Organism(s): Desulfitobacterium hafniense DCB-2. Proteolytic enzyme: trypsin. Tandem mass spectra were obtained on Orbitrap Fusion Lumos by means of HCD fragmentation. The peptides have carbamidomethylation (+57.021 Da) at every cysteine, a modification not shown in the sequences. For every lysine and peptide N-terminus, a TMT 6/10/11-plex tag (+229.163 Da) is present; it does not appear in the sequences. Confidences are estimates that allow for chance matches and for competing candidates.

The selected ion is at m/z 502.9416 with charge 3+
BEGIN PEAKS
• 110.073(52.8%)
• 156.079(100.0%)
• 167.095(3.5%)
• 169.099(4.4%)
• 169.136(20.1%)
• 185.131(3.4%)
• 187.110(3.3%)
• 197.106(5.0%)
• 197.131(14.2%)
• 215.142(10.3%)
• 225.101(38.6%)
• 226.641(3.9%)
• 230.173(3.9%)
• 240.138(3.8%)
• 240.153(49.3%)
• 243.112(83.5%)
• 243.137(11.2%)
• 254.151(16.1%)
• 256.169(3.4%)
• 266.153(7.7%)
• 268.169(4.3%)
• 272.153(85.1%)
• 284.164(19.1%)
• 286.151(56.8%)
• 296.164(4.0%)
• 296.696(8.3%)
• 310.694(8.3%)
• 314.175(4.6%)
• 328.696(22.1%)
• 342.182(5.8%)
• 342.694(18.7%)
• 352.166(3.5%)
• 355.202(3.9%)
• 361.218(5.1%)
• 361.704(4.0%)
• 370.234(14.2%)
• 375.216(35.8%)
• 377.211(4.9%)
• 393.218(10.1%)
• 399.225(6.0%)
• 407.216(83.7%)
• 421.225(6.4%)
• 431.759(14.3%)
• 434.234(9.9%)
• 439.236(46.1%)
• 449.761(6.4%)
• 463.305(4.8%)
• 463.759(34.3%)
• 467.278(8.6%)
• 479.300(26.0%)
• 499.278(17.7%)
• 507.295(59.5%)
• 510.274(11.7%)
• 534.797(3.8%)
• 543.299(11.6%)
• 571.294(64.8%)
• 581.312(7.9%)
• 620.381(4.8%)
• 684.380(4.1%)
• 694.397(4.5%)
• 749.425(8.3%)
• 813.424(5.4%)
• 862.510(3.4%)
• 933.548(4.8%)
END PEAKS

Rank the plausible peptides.
M(+15.99)GHIELAAPVSH, very strong, 99%

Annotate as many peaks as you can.
110.073,imm H
156.079,y_1
169.099,internal-AP
169.136,internal-PV-CO
185.131,internal-LA
187.110,internal-VS
197.131,internal-PV
215.142,internal-IE-CO
225.101,y_2-H2O
230.173,cleaved tag
240.138,internal-AAP
243.112,y_2
243.137,internal-IE
256.169,internal-LAA
266.153,internal-PVS-H2O
268.169,internal-APV
284.164,internal-PVS
286.151,b_3++
296.164,internal-ELA-H2O
314.175,internal-ELA
342.182,y_3
342.694,b_4++
355.202,internal-APVS
370.234,b_2-CH4SO
377.211,b_1
407.216,b_5++
421.225,y_4-H2O
434.234,b_2
439.236,y_4
463.759,b_6++
499.278,b_7++
507.295,b_3-CH4SO
510.274,y_5
534.797,b_8++
543.299,a_3
571.294,b_3
581.312,y_6
620.381,b_4-CH4SO
684.380,b_4
694.397,y_7
749.425,b_5-CH4SO
813.424,b_5
862.510,b_6-CH4SO
933.548,b_7-CH4SO

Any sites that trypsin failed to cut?
No site was missed.

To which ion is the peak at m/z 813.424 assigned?
m/z 813.424 is identified as b_5, representing the first 5 residues (MGHIE), charge 1+.

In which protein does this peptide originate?
DNA-directed RNA polymerase subunit beta' (rpoC, Q250N9), residues 98 to 109.

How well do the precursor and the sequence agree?
+11.0 ppm, based on a calculated m/z of 502.9361.